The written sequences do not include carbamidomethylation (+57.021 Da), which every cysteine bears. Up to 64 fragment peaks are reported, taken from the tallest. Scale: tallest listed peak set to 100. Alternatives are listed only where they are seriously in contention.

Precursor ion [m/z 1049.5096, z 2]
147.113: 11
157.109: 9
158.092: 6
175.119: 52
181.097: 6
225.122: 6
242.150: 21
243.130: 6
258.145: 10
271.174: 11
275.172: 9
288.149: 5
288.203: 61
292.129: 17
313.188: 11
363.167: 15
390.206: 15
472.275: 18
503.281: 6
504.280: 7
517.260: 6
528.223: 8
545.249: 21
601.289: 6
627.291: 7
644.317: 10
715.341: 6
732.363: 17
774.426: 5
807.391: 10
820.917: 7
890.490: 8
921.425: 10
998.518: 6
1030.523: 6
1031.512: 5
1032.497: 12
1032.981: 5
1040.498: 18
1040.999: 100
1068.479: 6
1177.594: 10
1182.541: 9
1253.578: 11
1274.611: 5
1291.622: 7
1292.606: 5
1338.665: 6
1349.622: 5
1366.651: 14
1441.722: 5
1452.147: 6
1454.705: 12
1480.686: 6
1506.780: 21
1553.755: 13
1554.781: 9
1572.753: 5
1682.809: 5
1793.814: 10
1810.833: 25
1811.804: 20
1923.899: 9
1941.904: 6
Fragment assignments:
175.119	y1 +R
288.203	y2 +I
504.280	y4 +SE
732.363	y6 +NN
1030.523	y9 +NAI
1177.594	y10 +F
1291.622	y11 +N
1454.705	y12 +Y
1553.755	y13 +V
1682.809	y14 +E
1941.904	y16 +MQ
288.149	b2 +RM
545.249	b4 +QE
644.317	b5 +V
807.391	b6 +Y
921.425	b7 +N
1068.479	b8 +F
1182.541	b9 +N
1253.578	b10 +A
627.291	b10^2+
1366.651	b11 +I
1480.686	b12 +N
1810.833	b15 +NSE
1923.899	b16 +I
157.109	y1-H2O
158.092	y1-NH3
271.174	y2-NH3
601.289	y5-NH3
715.341	y6-NH3
1274.611	y11-NH3
528.223	b4-NH3
1349.622	b11-NH3
1793.814	b15-NH3
1338.665	a11
1040.498	parent-H2O^2+
1040.999	parent-NH3^2+
Shortlist:
1. RMQEVYNFNAINNSEIR 99%
Mods: none; Precursor mass error: -0.7 ppm; Cleavages seen: 15 of 16; Protein match: Leukotriene A-4 hydrolase (LTA4H, P09960); Protein positions: 520-536; Taxon: Homo sapiens; Residues whose order the peaks leave open: S14-E15

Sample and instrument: The sample was prepared from Homo sapiens. The sample: material: cell line; strain: OVCAR5. Protease for the digest: trypsin. Fragmentation = HCD.